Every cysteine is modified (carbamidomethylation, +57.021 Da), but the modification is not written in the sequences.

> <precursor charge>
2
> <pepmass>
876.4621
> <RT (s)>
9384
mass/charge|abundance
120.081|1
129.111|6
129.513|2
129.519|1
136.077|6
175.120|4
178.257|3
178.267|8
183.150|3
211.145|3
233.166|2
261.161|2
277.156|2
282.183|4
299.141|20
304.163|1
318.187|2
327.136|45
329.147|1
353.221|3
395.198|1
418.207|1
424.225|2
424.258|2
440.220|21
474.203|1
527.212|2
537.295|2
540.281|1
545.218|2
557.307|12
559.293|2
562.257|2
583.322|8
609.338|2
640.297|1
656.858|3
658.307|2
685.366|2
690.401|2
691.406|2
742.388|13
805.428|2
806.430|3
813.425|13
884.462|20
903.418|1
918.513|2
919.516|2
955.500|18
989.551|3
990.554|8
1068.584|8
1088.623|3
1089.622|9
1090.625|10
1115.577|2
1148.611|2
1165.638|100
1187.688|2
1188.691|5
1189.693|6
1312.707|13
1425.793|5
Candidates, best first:
1. YYLFPLAAAGQPGVER (prob. 99%)
Modified residues: none; Chemical formula: C83H122N20O22; Calculated monoisotopic mass: 1750.9043 Da; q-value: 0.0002; From protein: L-lactate dehydrogenase (Cytochrome) protein (lldD1, Q2KD39); Organism: Rhizobium etli; Observed mass: 1750.910 Da; Order taken from the database: P12-V14
Labelled peaks: {"175.120": "y1+", "304.163": "y2+", "557.307": "y5+", "685.366": "y6+", "742.388": "y7+", "813.425": "y8+", "884.462": "y9+", "955.500": "y10+", "1068.584": "y11+", "1165.638": "y12+", "583.322": "y12++", "1312.707": "y13+", "656.858": "y13++", "1425.793": "y14+", "327.136": "b2+", "440.220": "b3+", "540.281": "y5-NH3+", "1148.611": "y12-NH3+", "299.141": "a2+", "183.150": "int PL-CO", "211.145": "int PL", "233.166": "int LF-CO", "261.161": "int LF", "277.156": "int YL", "282.183": "int PLA", "353.221": "int PLAA", "424.225": "int YLF", "424.258": "int PLAAA", "120.081": "immonium F", "136.077": "immonium Y"}

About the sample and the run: This one is from Rhizobium etli CFN 42. Protease: trypsin. For these measurements the instrument was LTQ and fragmentation was done by HCD.